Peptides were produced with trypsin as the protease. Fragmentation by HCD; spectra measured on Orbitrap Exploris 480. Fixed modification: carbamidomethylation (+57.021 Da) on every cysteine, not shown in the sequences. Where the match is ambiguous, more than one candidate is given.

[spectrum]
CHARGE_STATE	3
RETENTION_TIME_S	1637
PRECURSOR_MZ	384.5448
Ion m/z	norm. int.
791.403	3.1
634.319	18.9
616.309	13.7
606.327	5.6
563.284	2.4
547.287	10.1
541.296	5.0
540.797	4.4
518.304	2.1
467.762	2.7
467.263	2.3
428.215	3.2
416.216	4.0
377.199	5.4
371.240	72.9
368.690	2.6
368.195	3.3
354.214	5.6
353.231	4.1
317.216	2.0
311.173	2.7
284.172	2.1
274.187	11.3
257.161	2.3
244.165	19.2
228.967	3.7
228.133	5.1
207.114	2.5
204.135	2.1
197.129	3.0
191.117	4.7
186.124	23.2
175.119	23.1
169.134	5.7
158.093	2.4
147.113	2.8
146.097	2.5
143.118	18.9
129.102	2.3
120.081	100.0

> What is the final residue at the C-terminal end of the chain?
R (arginine).

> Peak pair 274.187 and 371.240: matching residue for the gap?
Gap 97.053: proline (P), residue mass 97.053.

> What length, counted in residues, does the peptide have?
Number of residues: 10.

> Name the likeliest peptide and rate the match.
AFK[+14.0157]GESFPVR 0.85

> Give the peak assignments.
120.081 (Imm-F), 371.240 (y3), 186.124 (y3^2), 175.119 (y1), 634.319 (b6), 616.309 (b6-H2O), 274.187 (y2), 547.287 (b5), 169.134 (internal-PV-CO), 606.327 (a6), 354.214 (y3-NH3), 541.296 (y9^2 M+1), 191.117 (a2), 540.797 (y9^2), 353.231 (y3-H2O), 416.216 (internal-K[+14.0157]GES), 791.403 (y7), 197.129 (internal-PV), 467.762 (y8^2 M+1), 158.093 (y1-NH3), 467.263 (y8^2), 257.161 (y2-NH3), 518.304 (y4)

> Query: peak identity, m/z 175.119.
Ion y1 is the peak at m/z 175.119: the last residue (R), charge 1+.

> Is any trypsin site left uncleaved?
No missed cleavages.

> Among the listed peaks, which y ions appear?
y1, y2, y3, y4, y7, y8 and y9.